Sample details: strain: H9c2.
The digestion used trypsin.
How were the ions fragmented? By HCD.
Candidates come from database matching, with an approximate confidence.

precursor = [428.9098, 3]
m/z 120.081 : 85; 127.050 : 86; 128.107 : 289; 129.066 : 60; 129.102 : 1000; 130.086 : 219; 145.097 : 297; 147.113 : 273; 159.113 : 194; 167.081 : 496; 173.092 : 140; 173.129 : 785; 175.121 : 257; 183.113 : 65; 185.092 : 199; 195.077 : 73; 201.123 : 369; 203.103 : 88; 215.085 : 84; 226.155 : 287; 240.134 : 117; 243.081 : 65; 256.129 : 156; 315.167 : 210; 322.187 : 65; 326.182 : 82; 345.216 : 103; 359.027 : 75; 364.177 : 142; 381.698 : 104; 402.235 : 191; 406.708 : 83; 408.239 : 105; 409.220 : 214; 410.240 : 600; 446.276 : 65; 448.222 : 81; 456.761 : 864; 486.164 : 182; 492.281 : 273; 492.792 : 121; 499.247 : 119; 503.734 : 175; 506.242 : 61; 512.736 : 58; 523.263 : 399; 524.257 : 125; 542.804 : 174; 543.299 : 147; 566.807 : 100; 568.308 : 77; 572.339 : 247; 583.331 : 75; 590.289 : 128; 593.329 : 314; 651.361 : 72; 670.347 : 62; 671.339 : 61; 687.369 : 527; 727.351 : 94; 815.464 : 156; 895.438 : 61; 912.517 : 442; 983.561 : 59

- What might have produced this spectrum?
  #1 VTTAPKN(deam)GLGPTK [near certain]

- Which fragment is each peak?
  147.113 -> y1 | 345.216 -> y3 | 402.235 -> y4 | 572.339 -> y6 | 687.369 -> y7 | 815.464 -> y8 | 408.239 -> y8^2 | 912.517 -> y9 | 456.761 -> y9^2 | 983.561 -> y10 | 492.281 -> y10^2 | 542.804 -> y11^2 | 593.329 -> y12^2 | 201.123 -> b2 | 129.102 -> y1-H2O | 130.086 -> y1-NH3 | 670.347 -> y7-NH3 | 183.113 -> b2-H2O | 173.129 -> a2 | 145.097 -> int. TA-CO | 173.092 -> int. TA | 185.092 -> int. TT-H2O | 203.103 -> int. TT | 226.155 -> int. PK | 256.129 -> int. GPT | 568.308 -> int. PKN(deam)GLG

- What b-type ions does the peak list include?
  b2.

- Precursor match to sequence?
  m/z (calc) = 428.9101; error = -0.7 ppm.

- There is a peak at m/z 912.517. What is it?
  The m/z 912.517 peak is y9, meaning the last 9 residues (PKNGLGPTK), charge 1+.